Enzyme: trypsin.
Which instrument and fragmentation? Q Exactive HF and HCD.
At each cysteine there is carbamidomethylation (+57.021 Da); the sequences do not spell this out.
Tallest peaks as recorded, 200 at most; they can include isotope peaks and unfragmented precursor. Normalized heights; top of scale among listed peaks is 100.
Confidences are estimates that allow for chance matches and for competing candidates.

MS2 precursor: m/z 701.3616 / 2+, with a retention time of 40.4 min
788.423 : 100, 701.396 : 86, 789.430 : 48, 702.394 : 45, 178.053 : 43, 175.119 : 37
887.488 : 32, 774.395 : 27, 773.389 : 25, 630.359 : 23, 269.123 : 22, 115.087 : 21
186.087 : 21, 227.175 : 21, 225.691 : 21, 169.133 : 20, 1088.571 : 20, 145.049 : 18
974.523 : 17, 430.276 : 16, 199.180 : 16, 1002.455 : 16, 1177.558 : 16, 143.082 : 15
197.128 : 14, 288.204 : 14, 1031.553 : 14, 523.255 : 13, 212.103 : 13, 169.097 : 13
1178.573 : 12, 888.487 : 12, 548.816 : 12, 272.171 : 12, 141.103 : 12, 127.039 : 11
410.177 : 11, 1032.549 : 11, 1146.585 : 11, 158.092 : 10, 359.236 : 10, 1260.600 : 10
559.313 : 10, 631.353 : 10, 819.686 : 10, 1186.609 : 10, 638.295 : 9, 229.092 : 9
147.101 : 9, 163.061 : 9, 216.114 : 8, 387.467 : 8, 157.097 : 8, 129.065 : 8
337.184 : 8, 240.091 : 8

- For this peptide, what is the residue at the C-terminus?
  R, arginine.

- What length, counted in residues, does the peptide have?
  A total of 17 residues.

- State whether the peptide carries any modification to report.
  Nope.

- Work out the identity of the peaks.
  175.119 -> y1 | 288.204 -> y2 | 359.236 -> y3 | 430.276 -> y4 | 559.313 -> y5 | 630.359 -> y6 | 788.423 -> y8 | 887.488 -> y9 | 974.523 -> y10 | 1031.553 -> y11 | 1088.571 -> y12 | 143.082 -> b2 | 158.092 -> y1-17 | 410.177 -> b7-18 | 115.087 -> a2 | 129.065 -> internal-AG | 186.087 -> internal-AGG | 229.092 -> internal-GGGG | 789.430 -> y8 isotope | 888.487 -> y9 isotope | 1032.549 -> y11 isotope

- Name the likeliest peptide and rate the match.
  AAGGGGGSVSAAEAAIR
Probability: 99%

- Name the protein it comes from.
  Uncharacterized protein (CHLRE_02g097227v5, A0A2K3E239), residues 221 to 237.

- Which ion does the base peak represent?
  mz=788.423; ion=y8; description=the last 8 residues (SAAEAAIR), charge 1+